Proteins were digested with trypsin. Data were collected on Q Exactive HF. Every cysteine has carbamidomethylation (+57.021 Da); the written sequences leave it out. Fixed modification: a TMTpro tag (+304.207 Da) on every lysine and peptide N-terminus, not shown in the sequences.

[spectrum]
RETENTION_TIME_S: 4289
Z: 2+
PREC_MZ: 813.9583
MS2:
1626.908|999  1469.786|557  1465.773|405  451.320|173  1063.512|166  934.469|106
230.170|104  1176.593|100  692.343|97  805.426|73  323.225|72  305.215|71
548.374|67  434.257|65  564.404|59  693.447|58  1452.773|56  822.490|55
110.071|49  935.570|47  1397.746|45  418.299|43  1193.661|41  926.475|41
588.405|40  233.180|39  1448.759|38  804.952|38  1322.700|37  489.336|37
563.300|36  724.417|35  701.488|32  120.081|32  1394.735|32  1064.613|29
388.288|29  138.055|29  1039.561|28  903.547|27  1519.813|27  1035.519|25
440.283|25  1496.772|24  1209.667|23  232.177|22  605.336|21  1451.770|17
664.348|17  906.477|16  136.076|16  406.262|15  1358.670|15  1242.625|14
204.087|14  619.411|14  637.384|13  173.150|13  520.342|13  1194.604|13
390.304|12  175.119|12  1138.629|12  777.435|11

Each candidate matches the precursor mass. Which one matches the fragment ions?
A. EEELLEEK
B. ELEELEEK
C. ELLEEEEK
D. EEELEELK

Answer D: EEELEELK.

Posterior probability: 99%
Identified fragments: tag ion (305.215), a1 (406.262), b1 (434.257), y1 (451.320), b2 (563.300), y2 (564.404), a3 (664.348), b3 (692.343), y3 (693.447), a4 (777.435), parent-H2O++ (804.952), b4 (805.426), y4 (822.490), a5 (906.477), b5 (934.469), y5 (935.570), a6 (1035.519), b6 (1063.512), y6 (1064.613), b7 (1176.593), y7 (1193.661), parent (1626.908)